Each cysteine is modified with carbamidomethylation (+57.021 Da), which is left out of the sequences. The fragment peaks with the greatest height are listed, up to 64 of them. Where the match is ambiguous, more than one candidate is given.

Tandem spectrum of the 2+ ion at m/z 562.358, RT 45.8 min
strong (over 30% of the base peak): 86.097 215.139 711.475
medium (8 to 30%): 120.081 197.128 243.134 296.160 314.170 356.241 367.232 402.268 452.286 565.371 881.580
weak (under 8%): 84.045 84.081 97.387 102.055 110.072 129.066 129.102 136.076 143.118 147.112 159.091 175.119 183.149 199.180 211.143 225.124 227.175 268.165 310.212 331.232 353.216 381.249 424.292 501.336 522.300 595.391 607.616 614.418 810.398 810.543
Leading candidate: EIAVPLVAALK - 0.99
Chemical formula: C53H94N12O14
Calculated mass: 1122.7012 Da
Explained intensity: 85%
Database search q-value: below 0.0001
Source protein: Apolipophorin (NEZAVI_LOCUS2652, A0A9P0E3J0)
Residues: 3095-3105
Observed mass: 1122.701 Da
Peaks accounted for: 147.112 y1+, 331.232 y3+, 402.268 y4+, 501.336 y5+, 614.418 y6+, 711.475 y7+, 356.241 y7++, 810.543 y8+, 881.580 y9+, 243.134 b2+, 314.170 b3+, 129.102 y1-H2O+, 225.124 b2-H2O+, 296.160 b3-H2O+, 102.055 a1+, 215.139 a2+, 183.149 internal-PL-CO, 197.128 internal-VP, 211.143 internal-PL, 268.165 internal-AVP, 310.212 internal-VPL, 381.249 internal-IAVP, 452.286 internal-PLVAA, 565.371 internal-PLVAAL, 84.045 imm E-H2O, 84.081 imm K-NH3, 86.097 imm L/I

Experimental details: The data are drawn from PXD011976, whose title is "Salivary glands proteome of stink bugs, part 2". Sample from Nezara viridula. Digest: trypsin. Note that the instrument was Q Exactive Plus.